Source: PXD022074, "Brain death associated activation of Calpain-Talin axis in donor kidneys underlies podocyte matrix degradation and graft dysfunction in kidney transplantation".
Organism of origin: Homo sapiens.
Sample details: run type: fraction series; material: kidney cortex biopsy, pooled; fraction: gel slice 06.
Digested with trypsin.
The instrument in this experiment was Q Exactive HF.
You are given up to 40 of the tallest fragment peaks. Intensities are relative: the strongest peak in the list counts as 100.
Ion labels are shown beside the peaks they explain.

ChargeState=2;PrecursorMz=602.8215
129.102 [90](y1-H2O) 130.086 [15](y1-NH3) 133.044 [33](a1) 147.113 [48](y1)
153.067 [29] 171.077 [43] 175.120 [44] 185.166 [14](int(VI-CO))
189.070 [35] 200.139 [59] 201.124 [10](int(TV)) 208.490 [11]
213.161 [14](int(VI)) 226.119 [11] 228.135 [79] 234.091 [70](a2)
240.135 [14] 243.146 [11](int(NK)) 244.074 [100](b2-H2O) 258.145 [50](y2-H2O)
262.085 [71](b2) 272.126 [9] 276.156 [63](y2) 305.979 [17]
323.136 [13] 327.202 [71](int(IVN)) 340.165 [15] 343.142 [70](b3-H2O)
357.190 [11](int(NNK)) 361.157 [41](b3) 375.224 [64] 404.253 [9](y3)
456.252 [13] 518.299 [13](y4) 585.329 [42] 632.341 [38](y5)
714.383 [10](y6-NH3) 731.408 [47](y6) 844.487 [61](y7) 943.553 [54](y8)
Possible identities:
1) C[+57.0215]TVIVNNKEK: 99%
Modifications: carbamidomethylation on C1
Chemical formula: C50H89N15O17S
Mass error: +0.2 ppm
Intensity explained: 67%
Bonds covered: 8 of 9
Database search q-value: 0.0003
Stretches of unproven order: C1-T2